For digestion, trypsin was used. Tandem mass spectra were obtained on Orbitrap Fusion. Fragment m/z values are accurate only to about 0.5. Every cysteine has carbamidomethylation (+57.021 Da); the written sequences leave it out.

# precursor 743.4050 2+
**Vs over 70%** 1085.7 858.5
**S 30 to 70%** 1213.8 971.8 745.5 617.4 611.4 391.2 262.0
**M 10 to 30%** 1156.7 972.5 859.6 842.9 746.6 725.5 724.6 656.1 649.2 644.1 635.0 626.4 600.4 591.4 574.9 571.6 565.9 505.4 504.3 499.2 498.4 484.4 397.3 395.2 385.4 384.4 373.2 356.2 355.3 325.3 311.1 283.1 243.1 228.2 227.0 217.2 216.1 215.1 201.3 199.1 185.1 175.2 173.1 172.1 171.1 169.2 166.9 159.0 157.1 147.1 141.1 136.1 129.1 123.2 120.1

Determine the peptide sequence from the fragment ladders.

The precursor ion (m/z 743.4050, charge 2+) has a neutral mass of 1484.795 Da.

y ladder as read from the C-terminus, with water plus a proton (19.018) as the base:
y1 175.2: +156.2 = R
y2 262.0: +86.8 = S
y3 391.2: +129.2 = E
y4 504.3: +113.1 = L/I
y5 617.4: +113.1 = L/I
y6 745.5: +128.1 = K/Q
y7 858.5: +113.0 = L/I
y8 971.8: +113.3 = L/I
y9 1085.7: +113.9 = N
y10 1156.7: +71.0 = A
y11 1213.8: +57.1 = G
End of the y ladder to MH+: 272.0 = an unread stretch

That gives <gap 272.0>GANLL(K/Q)LLESR; these steps do not settle the rest. L stands for leucine or isoleucine, which have the same mass.

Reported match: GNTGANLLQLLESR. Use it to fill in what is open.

272.0: GNT, 272.112 by calculation
The peptide's calculated mass is 1484.795 Da.

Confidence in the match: 99%
Peak annotations:
157.1 y1-H2O
172.1 b2
175.2 y1
262.0 y2
373.2 a5 or y3-H2O
391.2 y3
504.3 y4
600.4 y5-NH3
617.4 y5
745.5 y6
746.6 y6 13C
858.5 y7
859.6 y7 13C
971.8 y8
1085.7 y9
1156.7 y10
1213.8 y11